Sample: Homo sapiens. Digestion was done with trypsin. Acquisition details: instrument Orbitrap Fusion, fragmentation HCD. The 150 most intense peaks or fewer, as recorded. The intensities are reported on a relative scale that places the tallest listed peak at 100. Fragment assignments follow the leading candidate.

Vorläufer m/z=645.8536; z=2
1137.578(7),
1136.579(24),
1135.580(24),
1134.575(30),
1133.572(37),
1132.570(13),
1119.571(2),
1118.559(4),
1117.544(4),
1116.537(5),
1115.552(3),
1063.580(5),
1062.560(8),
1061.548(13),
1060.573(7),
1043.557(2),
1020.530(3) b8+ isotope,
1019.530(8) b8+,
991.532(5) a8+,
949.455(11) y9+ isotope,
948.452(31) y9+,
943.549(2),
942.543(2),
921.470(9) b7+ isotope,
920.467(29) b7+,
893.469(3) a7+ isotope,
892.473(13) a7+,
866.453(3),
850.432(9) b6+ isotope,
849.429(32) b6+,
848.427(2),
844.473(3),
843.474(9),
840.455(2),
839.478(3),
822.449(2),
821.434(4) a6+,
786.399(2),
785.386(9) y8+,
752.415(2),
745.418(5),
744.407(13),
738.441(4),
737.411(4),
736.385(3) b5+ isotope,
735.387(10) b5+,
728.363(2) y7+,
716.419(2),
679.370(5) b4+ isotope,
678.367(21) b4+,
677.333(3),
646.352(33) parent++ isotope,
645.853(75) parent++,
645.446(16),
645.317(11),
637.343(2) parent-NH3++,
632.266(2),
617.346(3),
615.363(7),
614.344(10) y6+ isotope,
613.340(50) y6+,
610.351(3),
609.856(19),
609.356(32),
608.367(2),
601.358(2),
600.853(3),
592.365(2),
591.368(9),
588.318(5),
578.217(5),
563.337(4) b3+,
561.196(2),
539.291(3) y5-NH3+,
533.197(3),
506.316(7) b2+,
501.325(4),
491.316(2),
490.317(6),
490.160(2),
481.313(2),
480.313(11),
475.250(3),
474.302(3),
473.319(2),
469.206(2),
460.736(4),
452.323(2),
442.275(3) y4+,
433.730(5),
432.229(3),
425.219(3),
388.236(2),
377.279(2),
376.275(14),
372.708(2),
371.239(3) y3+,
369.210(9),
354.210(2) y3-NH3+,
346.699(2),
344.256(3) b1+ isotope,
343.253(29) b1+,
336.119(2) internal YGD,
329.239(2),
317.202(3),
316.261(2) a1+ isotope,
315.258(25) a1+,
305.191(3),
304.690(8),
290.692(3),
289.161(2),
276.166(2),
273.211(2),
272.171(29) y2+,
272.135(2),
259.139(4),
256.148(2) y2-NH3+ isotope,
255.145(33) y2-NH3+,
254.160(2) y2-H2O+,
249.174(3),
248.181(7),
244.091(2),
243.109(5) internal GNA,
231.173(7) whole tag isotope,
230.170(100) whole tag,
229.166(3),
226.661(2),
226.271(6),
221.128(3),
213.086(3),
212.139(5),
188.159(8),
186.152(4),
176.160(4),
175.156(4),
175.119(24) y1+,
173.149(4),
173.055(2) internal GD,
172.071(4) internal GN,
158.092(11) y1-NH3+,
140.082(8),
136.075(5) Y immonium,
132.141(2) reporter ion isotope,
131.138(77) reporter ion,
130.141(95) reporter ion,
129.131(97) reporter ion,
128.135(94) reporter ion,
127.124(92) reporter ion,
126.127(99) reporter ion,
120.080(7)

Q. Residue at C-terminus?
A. Residue: arginine (R).

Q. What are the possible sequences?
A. (tmt)-IYGDGNAVPR
Assignment confidence: almost certain

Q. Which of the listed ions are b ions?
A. b1, b2, b3, b4, b5, b6, b7 and b8.

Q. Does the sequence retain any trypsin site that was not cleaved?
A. Count: 0.

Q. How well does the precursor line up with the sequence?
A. The theoretical value, m/z 645.8538, yields a relative error of -0.3 ppm.